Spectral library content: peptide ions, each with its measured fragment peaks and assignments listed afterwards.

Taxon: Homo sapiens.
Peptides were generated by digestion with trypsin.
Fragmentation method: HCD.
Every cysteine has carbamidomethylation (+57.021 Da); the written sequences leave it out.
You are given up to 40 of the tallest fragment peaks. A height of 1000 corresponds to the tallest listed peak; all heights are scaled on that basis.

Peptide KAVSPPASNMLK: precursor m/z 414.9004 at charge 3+
mz=110.071 | i=194
mz=120.080 | i=105
mz=129.102 | i=536 | label=y1-H2O
mz=130.065 | i=99
mz=130.086 | i=123 | label=y1-NH3
mz=136.075 | i=743
mz=136.590 | i=146
mz=141.103 | i=135 | label=b3-H2O 2+
mz=147.112 | i=191 | label=y1
mz=157.097 | i=76
mz=159.091 | i=97
mz=165.100 | i=79
mz=171.112 | i=123 | label=int. AV
mz=175.119 | i=385
mz=183.113 | i=79 | label=b2-NH3
mz=201.122 | i=91
mz=202.082 | i=176 | label=int. SN
mz=202.106 | i=115
mz=226.118 | i=87
mz=228.152 | i=471
mz=242.149 | i=120 | label=b5 2+
mz=260.196 | i=113 | label=y2
mz=272.172 | i=372
mz=273.119 | i=97 | label=int. ASN
mz=329.193 | i=355
mz=333.122 | i=153 | label=int. SNM
mz=344.975 | i=112
mz=368.228 | i=658 | label=b4-H2O
mz=369.225 | i=111
mz=386.239 | i=1000 | label=b4
mz=445.732 | i=111
mz=483.291 | i=419 | label=b5
mz=488.244 | i=144
mz=505.278 | i=90 | label=y4
mz=531.250 | i=206
mz=579.283 | i=78
mz=592.312 | i=352 | label=y5
mz=599.279 | i=82
mz=663.348 | i=460 | label=y6
mz=760.399 | i=469 | label=y7
Estimated confidence: confident

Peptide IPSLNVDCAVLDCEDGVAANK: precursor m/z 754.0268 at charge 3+
mz=102.055 | i=107 | label=imm E
mz=120.081 | i=302
mz=129.103 | i=285 | label=y1-H2O
mz=130.086 | i=150 | label=y1-NH3
mz=133.043 | i=158 | label=imm C(cam)
mz=133.060 | i=122
mz=136.076 | i=306
mz=143.118 | i=134
mz=147.113 | i=383 | label=y1
mz=155.081 | i=167
mz=201.123 | i=134 | label=int. SL
mz=215.139 | i=133
mz=233.164 | i=105
mz=261.156 | i=361 | label=y2
mz=332.193 | i=238 | label=y3
mz=403.230 | i=266 | label=y4
mz=440.232 | i=173
mz=482.211 | i=121 | label=y9 2+
mz=511.286 | i=120 | label=int. PSLNV
mz=540.271 | i=120
mz=559.320 | i=262 | label=y6
mz=601.320 | i=338
mz=624.371 | i=123 | label=b6
mz=646.367 | i=656
mz=646.869 | i=1000
mz=674.347 | i=431 | label=y7
mz=691.409 | i=143
mz=803.387 | i=204 | label=y8
mz=808.415 | i=141
mz=889.495 | i=148
mz=899.411 | i=114
mz=910.507 | i=132
mz=963.417 | i=253 | label=y9
mz=970.464 | i=563 | label=b9
mz=986.407 | i=162
mz=1024.566 | i=238
mz=1069.527 | i=478 | label=b10
mz=1070.545 | i=192
mz=1078.446 | i=328 | label=y10
mz=1191.534 | i=245 | label=y11
Estimated confidence: confident